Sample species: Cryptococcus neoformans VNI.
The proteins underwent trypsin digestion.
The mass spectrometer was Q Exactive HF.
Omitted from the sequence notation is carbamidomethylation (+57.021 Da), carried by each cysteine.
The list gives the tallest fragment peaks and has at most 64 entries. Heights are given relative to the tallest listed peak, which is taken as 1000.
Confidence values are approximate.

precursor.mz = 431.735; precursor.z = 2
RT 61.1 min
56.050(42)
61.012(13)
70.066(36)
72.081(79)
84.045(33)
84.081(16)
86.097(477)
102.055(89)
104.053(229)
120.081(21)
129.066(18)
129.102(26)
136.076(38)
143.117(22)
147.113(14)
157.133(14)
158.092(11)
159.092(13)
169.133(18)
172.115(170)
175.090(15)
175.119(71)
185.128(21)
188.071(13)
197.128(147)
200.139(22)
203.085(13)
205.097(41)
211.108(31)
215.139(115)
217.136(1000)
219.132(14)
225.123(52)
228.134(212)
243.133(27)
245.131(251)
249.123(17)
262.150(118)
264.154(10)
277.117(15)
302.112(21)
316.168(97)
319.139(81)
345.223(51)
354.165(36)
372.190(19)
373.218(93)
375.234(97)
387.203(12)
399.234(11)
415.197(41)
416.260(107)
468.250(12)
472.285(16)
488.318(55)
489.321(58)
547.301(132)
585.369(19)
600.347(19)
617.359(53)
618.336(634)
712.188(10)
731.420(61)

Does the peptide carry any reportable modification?
No modifications to list.

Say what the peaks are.
* 175.12 = y1 +R
* 345.22 = y3 +GL
* 416.26 = y4 +A
* 547.30 = y5 +M
* 618.34 = y6 +A
* 731.42 = y7 +I
* 245.13 = b2 +MI
* 316.17 = b3 +A
* 158.09 = y1-NH3
* 399.23 = y4-NH3
* 217.14 = a2
* 129.07 = internal AG
* 157.13 = internal IA-CO
* 175.09 = internal AM-CO
* 185.13 = internal IA
* 203.09 = internal AM
* 387.20 = internal IAMA
* 86.10 = imm(L/I)
* 104.05 = imm(M)

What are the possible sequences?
{"MIAMAGLR": "99%"}

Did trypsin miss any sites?
None.